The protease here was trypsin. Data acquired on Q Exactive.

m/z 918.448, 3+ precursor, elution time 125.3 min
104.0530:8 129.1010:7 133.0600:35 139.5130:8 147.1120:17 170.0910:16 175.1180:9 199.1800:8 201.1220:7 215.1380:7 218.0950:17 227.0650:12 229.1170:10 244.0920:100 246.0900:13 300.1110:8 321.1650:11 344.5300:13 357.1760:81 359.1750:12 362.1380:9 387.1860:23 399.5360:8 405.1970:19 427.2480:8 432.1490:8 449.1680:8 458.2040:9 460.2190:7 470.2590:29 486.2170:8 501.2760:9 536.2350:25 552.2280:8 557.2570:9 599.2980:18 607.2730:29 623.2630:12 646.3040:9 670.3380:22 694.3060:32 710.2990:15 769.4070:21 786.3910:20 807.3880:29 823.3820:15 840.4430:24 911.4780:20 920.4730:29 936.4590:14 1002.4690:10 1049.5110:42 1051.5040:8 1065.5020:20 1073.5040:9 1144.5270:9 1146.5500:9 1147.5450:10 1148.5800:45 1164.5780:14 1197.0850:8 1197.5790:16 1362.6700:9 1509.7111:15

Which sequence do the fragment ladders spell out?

A neutral mass of 2752.322 Da follows from the precursor at m/z 918.448 with charge 3+.

y series | from C-terminus | start H2O + H+ (19.018):
y1 147.1120: +128.0942 = K
y3 405.1970: +258.0850 = maybe E + E
y4 536.2350: +131.0380 = M
y5 607.2730: +71.0380 = A
y6 694.3060: +87.0330 = S
y7 807.3880: +113.0820 = L/I
y8 920.4730: +113.0850 = L/I
y9 1049.5110: +129.0380 = E
y10 1148.5800: +99.0690 = V
y12 1362.6700: +214.0900 = a gap, perhaps D + V
y13 1509.7111: +147.0411 = M(+15.99)
How far from the last y ion to MH+? 1243.62 = a gap, left open

The b-ion series, read from the N-terminus, with a start of 1.007 (one proton):
b2 244.0920: +243.0847 = a gap, perhaps D + Q, or E + N, or G + W
b3 357.1760: +113.0840 = L/I
b4 470.2590: +113.0830 = L/I
b5 599.2980: +129.0390 = E
b6 670.3380: +71.0400 = A
b7 769.4070: +99.0690 = V
b8 840.4430: +71.0360 = A
b9 911.4780: +71.0350 = A

Given the precursor mass, the b ion at 911.4780 and the y ion at 1509.7111 break bonds that are 333.15 apart: a gap, perhaps F + W

Reading, N- to C-terminus: [gap 243.0847]LLEAVAA[gap 333.15]M[+15.9949][gap 214.0900]VELLSAM[gap 258.0850]K (unresolved stretches are given as masses). Each L may be isoleucine.

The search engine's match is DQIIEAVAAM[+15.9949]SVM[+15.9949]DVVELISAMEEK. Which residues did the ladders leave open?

DQ weighs 243.086, for the gap of 243.0847.
M[+15.9949]SV weighs 333.136, for the gap of 333.15.
DV weighs 214.095, for the gap of 214.0900.
EE weighs 258.085, for the gap of 258.0850.
The peptide's calculated mass is 2752.322 Da.

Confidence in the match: 99%
Annotated peaks: 104.0530 imm. M, 129.1010 y1-H2O, 147.1120 y1, 201.1220 int. IS, 227.0650 b2-NH3, 229.1170 int. VE, 244.0920 b2, 357.1760 b3, 362.1380 int. VM[+15.9949]D, 387.1860 y3-H2O, 405.1970 y3, 449.1680 int. SVM[+15.9949]D, 470.2590 b4, 536.2350 y4, 599.2980 b5, 607.2730 y5, 670.3380 b6, 694.3060 y6, 769.4070 b7, 807.3880 y7, 840.4430 b8, 911.4780 b9, 920.4730 y8, 1049.5110 y9, 1148.5800 y10, 1362.6700 y12, 1509.7111 y13